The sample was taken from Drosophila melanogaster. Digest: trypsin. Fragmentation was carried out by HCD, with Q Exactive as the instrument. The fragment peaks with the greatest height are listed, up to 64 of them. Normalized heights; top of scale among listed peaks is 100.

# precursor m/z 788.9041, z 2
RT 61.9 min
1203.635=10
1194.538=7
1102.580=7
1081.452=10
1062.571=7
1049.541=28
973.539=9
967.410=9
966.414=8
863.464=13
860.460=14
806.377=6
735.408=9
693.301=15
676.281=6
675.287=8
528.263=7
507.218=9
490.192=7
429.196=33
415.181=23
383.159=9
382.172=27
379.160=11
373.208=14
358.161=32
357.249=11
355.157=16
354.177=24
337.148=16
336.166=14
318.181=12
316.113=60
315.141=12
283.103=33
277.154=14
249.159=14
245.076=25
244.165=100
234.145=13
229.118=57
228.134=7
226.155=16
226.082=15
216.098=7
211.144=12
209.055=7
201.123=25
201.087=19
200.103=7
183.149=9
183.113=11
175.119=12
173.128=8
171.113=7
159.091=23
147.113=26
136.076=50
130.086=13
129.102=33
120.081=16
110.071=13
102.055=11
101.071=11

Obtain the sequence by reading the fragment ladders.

Precursor: m/z 788.9041; charge: 2+; neutral mass: 1575.794 Da.

y ladder from the C-terminus, baseline water + proton = 19.018:
y1 147.113: +128.095 = K
y2 244.165: +97.052 = P
y3 357.249: +113.084 = L/I
y? 735.408: +378.159 = unidentified residues
y? 863.464: +128.056 = Q
y? 1049.541: +186.077 = W
Step from the last y ion to MH+: 527.26 = unidentified residues

b series, N-terminal residue first, counted from a proton (1.007):
b2 229.118: +228.111 = a gap, perhaps D + L/I, or E + V, or M + P
b3 358.161: +129.043 = E
b4 429.196: +71.035 = A
b5 528.263: +99.067 = V

Partial sequence: {228.111}EAVWQ{378.159}LPK. I and L are not distinguished.

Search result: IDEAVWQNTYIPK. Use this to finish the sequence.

- ID: calculated 228.111, observed 228.111
- NTY: calculated 378.154, observed 378.159
Whole peptide: calculated 1575.793 Da, measured 1575.794.

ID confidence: very strong
Peak assignments: 147.113: y1 +K; 244.165: y2 +P; 357.249: y3 +I; 735.408: y6 +NTY; 863.464: y7 +Q; 1049.541: y8 +W; 229.118: b2 +ID; 358.161: b3 +E; 429.196: b4 +A; 528.263: b5 +V; 129.102: y1-H2O; 130.086: y1-NH3; 226.155: y2-H2O; 201.123: a2; 316.113: internal-DEA; 379.160: internal-NTY; 415.181: internal-DEAV; 507.218: internal-QNTY; 101.071: imm Q; 102.055: imm E; 136.076: imm Y; 159.091: imm W